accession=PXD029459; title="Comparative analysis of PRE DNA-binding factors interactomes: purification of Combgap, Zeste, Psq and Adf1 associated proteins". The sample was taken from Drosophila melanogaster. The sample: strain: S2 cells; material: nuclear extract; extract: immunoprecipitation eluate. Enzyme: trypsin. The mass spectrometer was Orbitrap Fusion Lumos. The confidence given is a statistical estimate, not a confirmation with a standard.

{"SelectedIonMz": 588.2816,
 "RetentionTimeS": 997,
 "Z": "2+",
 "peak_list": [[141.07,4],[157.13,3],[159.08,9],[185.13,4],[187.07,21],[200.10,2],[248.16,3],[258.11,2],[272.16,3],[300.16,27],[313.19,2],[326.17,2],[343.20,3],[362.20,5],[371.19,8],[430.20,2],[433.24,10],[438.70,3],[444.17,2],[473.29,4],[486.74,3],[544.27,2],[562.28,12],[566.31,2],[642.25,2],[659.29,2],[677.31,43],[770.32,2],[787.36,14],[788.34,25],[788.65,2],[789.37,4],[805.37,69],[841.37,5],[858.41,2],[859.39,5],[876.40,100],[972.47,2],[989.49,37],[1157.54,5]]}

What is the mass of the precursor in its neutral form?
It is 1174.549 Da, since (m/z − 1.00728) × 2 gives that value.

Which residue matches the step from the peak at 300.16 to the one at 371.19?
gap=71.03; residue=alanine (A); residue mass=71.04

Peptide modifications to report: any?
No, nothing to report.

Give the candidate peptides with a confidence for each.
GELAQDEANTK
Estimated confidence: 0.99
Close rivals: n/a

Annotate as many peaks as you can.
y8 876.40, y7 805.37, y6 677.31, y9 989.49, b3 300.16, y7-NH3 788.34, b2 187.07, y7-H2O 787.36, y5 562.28, y4 433.24, a2 159.08, b4 371.19, y3 362.20, internal LA 185.13, a3 272.16, internal LA-CO 157.13, y2 248.16, a4 343.20, y8++ 438.70, y9-NH3++ 486.74, y9-NH3 972.47, y8-H2O 858.41, y8-NH3++ 430.20, internal AQ 200.10, y5-H2O 544.27, y6-H2O 659.29, internal AQDE 444.17, internal LAQ 313.19

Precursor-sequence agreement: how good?
The error is +1.7 ppm relative to the theoretical m/z of 588.2806.

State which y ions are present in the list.
y2, y3, y4, y5, y6, y7, y8 and y9.

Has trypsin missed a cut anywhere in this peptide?
None present.

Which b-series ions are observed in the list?
b2, b3 and b4.